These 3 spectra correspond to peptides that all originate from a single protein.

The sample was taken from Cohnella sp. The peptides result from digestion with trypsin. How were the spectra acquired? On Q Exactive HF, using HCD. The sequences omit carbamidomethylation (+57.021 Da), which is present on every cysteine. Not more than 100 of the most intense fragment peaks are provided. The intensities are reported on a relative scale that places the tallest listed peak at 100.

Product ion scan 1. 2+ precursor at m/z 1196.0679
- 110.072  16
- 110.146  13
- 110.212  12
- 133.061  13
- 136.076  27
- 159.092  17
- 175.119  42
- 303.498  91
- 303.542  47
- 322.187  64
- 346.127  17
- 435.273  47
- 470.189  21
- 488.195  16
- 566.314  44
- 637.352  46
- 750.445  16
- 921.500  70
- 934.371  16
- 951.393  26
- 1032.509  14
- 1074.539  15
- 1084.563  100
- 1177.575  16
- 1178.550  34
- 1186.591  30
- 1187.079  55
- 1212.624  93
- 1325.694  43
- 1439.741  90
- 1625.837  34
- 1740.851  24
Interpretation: AASEEYDWNLQYGNIAMIFR
Probability: 0.99
Annotation: y_1 +R at 175.119 | y_2 +F at 322.187 | y_3 +I at 435.273 | y_4 +M at 566.314 | y_5 +A at 637.352 | y_6 +I at 750.445 | y_8 +GN at 921.500 | y_9 +Y at 1084.563 | y_10 +Q at 1212.624 | y_11 +L at 1325.694 | y_12 +N at 1439.741 | y_13 +W at 1625.837 | y_14 +D at 1740.851 | b_5 at 488.195 | b_5-H2O at 470.189 | b_8-H2O at 934.371 | int. SEE at 346.127 | imm(Y) at 136.076 | imm(W) at 159.092

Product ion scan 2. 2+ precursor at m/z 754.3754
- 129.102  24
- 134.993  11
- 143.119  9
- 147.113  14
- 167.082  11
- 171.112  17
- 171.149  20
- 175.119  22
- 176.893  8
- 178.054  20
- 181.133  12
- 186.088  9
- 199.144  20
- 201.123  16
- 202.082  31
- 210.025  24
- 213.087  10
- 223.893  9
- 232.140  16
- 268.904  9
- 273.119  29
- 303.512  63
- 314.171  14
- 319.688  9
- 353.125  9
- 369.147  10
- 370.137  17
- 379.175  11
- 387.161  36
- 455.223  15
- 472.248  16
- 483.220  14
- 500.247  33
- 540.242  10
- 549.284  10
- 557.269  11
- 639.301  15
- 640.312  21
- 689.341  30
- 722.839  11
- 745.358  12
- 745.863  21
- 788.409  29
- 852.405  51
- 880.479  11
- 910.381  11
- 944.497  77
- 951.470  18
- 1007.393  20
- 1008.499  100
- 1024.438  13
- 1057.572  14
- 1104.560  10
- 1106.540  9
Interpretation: SNANIGVVGM[Oxidation]AVM[Oxidation]GR
Probability: 0.99
Annotation: y_1 +R at 175.119 | y_2 +G at 232.140 | y_3 +M[Oxidation] at 379.175 | y_5 +AV at 549.284 | y_8 +VGM[Oxidation] at 852.405 | y_9 +V at 951.470 | y_10 +G at 1008.499 | b_2 +SN at 202.082 | b_3 +A at 273.119 | b_4 +N at 387.161 | b_5 +I at 500.247 | b_6 +G at 557.269 | y_7-CH4SO at 689.341 | y_8-CH4SO at 788.409 | y_10-CH4SO at 944.497 | y_11-NH3 at 1104.560 | b_4-H2O at 369.147 | b_4-NH3 at 370.137 | b_5-NH3 at 483.220 | b_6-NH3 at 540.242 | a_5 at 472.248 | p-H2O²⁺ at 745.358 | p-NH3²⁺ at 745.863 | int. IG-CO at 143.119 | int. IG at 171.112 | int. VV-CO at 171.149 | int. NA at 186.088 | int. VV at 199.144

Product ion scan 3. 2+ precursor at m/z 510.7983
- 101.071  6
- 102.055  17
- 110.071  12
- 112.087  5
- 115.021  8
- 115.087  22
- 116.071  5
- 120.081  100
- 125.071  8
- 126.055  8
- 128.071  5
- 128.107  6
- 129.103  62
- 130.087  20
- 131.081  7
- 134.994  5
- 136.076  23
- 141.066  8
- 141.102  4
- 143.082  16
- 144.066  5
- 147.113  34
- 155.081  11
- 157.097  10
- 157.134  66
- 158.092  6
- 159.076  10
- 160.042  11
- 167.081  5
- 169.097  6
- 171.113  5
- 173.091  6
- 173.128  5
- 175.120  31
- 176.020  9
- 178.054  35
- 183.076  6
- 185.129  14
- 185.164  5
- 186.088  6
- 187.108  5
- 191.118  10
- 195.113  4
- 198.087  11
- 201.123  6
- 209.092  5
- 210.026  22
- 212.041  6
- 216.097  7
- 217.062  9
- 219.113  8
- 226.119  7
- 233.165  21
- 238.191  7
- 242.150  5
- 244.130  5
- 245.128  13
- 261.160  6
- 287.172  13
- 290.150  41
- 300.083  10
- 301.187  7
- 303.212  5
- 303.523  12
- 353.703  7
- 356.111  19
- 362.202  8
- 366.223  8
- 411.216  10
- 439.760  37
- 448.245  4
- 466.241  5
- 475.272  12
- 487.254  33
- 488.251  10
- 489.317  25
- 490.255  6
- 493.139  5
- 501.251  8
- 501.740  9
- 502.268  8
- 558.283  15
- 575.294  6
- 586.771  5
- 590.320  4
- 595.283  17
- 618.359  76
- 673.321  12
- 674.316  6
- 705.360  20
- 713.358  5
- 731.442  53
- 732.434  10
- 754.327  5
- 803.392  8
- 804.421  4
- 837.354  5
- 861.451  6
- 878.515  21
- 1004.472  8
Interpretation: AAFIESVRK
Probability: 0.99
Annotation: y_1 +K at 147.113 | y_2 +R at 303.212 | y_4 +SV at 489.317 | y_5 +E at 618.359 | y_6 +I at 731.442 | y_6²⁺ at 366.223 | y_7 +F at 878.515 | y_7²⁺ at 439.760 | y_8²⁺ +A at 475.272 | b_2 +AA at 143.082 | b_3 +F at 290.150 | y_1-H2O at 129.103 | y_1-NH3 at 130.087 | b_2-H2O at 125.071 | a_2 at 115.087 | imm(E) at 102.055 | imm(R-NH3) at 112.087 | imm(F) at 120.081

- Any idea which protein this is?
  6-phosphogluconate dehydrogenase, decarboxylating (gndA, A0ABT6TKZ3, Cohnella hashimotonis).

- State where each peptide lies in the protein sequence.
  SNANIGVVGMAVMGR (2-16), AAFIESVRK (317-325), AASEEYDWNLQYGNIAMIFR (344-363).

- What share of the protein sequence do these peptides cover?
  Residues covered: 44; residues in the protein: 471; coverage: 9%.